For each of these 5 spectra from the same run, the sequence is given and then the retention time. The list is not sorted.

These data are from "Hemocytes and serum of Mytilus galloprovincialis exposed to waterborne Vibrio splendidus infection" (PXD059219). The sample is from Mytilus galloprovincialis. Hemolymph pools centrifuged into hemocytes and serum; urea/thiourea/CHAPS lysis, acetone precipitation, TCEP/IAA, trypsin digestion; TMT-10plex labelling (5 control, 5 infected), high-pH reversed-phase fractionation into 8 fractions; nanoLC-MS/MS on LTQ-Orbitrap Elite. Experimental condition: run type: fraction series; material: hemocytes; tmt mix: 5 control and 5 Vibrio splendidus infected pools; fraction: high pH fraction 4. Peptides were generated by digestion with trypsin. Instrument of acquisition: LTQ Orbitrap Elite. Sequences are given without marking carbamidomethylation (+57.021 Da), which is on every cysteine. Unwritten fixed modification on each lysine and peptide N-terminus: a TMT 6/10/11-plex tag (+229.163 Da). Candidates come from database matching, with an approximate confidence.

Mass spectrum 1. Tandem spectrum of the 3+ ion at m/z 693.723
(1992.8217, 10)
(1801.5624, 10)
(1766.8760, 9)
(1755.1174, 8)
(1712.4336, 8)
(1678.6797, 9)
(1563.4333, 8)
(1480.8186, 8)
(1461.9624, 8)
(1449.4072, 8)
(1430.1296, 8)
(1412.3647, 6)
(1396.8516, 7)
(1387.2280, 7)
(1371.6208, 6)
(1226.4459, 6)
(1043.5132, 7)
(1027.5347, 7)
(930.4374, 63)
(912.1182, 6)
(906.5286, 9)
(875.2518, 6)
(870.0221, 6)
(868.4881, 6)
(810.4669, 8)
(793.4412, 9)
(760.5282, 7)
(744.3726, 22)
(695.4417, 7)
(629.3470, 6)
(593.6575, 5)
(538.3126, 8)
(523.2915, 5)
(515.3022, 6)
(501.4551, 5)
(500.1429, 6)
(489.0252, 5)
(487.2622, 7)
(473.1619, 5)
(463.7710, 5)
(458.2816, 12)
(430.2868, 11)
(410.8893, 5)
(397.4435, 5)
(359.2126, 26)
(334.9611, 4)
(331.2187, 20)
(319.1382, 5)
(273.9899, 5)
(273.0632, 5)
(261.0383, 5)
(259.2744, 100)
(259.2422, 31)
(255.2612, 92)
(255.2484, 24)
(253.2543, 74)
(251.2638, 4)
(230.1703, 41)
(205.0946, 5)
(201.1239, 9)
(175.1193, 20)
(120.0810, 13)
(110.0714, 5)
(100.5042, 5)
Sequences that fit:
  EVGGGDADILIDYKR 99%
Peak assignments:
175.12,y1
230.17,cleaved tag
331.22,a1
359.21,b1
430.29,a2
458.28,b2
515.30,b3
629.35,b5
695.44,y3
744.37,b6
793.44,y4-NH3
810.47,y4
906.53,y5-NH3
930.44,b8
1043.51,b9
tR = 118.3 min

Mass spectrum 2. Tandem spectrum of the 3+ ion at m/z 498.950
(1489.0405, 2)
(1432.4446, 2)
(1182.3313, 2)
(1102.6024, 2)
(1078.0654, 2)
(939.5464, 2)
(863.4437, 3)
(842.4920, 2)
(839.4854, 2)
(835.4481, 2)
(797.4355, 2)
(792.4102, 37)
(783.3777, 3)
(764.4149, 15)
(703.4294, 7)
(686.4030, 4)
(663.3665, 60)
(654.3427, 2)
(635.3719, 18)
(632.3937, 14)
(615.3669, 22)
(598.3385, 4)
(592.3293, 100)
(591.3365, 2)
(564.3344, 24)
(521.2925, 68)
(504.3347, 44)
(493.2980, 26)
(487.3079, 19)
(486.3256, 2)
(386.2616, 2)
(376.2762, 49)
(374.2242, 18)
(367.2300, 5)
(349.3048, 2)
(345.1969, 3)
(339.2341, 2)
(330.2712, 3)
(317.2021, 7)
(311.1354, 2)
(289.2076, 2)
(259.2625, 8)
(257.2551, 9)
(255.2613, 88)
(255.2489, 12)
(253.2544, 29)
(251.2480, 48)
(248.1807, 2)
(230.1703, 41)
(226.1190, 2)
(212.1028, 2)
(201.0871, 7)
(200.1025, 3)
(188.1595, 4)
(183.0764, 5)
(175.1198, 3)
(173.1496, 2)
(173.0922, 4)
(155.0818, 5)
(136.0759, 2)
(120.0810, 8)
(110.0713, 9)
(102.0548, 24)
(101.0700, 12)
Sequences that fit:
  SGFAAEAQQK 99%
Peak assignments:
101.07,Imm-Q
102.05,Imm-E
120.08,Imm-F
173.09,AE-CO internal
183.08,AE-H2O internal
200.10,AQ internal
201.09,AE internal
230.17,cleaved tag
289.21,a1
317.20,b1
374.22,b2
376.28,y1
486.33,y2-H2O
487.31,y2-NH3
493.30,a3
504.33,y2
521.29,b3
564.33,a4
592.33,b4
615.37,y3-NH3
632.39,y3
635.37,a5
663.37,b5
686.40,y4-NH3
703.43,y4
764.41,a6
792.41,b6
835.45,a7
863.44,b7
tR = 73.2 min

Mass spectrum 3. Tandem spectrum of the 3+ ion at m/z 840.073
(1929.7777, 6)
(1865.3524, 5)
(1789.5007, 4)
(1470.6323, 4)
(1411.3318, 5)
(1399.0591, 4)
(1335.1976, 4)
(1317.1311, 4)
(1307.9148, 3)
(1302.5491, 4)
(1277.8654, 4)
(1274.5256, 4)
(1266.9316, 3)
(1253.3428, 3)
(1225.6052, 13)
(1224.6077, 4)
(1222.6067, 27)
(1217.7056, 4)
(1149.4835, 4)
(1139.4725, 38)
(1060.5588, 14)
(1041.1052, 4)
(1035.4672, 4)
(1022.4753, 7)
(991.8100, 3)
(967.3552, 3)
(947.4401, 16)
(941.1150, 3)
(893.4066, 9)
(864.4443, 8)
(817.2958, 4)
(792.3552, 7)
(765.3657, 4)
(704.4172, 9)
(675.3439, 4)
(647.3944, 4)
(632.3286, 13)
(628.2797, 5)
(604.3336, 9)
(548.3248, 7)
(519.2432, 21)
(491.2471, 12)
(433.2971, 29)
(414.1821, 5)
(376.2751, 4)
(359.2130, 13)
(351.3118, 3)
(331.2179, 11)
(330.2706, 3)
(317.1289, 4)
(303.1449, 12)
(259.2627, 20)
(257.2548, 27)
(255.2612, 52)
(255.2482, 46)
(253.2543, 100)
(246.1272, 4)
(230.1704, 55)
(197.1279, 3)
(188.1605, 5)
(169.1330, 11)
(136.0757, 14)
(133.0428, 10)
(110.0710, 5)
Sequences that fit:
  ECICTMDYRPVCGVDGK 99%
Peak assignments:
133.04,Imm-C(cam)
136.08,Imm-Y
230.17,cleaved tag
317.13,VCG internal
331.22,a1
359.21,b1
376.28,y1
414.18,PVCG internal
433.30,y2
491.25,a2
519.24,b2
548.32,y3
604.33,a3
628.28,PVCGVD internal
632.33,b3
647.39,y4
704.42,y5
792.36,b4
864.44,y6
893.41,b5
1060.56,y8
1139.47,b7
tR = 104.6 min

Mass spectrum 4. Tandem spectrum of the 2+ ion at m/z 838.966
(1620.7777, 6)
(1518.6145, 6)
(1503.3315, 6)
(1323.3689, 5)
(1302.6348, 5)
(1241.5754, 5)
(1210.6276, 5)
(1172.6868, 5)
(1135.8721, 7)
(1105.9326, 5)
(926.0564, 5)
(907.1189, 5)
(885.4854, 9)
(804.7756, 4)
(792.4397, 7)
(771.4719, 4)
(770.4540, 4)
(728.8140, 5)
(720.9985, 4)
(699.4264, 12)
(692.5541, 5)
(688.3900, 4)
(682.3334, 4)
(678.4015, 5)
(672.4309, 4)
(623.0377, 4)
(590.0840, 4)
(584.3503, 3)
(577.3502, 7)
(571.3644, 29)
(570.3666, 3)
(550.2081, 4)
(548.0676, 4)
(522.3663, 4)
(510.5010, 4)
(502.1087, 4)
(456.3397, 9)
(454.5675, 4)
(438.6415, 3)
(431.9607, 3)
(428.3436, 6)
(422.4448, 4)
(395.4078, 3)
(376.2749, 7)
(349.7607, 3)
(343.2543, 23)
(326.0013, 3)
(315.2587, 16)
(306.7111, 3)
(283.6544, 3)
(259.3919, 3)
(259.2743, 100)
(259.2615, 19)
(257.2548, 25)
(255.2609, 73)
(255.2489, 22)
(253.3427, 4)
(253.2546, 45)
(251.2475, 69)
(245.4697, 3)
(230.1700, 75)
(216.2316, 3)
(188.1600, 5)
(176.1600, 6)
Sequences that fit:
  LLDQADNTSNK 99%
Peak assignments:
230.17,cleaved tag
315.26,a1
343.25,b1
376.27,y1
428.34,a2
456.34,b2
571.36,b3
577.35,y3
678.40,y4
699.43,b4
770.45,b5
792.44,y5
885.49,b6
tR = 88.1 min

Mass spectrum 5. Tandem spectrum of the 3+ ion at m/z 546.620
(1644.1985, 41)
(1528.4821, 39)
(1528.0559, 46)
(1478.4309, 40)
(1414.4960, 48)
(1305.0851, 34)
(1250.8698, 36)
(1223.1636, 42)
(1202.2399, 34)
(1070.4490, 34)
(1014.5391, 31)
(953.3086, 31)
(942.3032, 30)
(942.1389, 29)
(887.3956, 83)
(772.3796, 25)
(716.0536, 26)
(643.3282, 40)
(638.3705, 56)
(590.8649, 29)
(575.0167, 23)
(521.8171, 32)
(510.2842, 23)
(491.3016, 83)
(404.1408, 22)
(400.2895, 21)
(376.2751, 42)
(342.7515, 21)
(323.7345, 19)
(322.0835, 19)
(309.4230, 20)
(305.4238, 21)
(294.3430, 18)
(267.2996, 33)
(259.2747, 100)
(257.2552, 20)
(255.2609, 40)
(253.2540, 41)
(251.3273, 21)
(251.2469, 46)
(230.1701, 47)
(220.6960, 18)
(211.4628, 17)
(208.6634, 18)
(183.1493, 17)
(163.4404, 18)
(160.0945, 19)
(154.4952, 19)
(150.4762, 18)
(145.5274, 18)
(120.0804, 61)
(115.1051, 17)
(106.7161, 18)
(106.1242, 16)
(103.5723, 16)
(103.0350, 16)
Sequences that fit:
  SYYEDLFDK 99%
Peak assignments:
120.08,Imm-F
230.17,cleaved tag
376.28,y1
491.30,y2
638.37,y3
643.33,b3
887.40,b5
tR = 141.4 min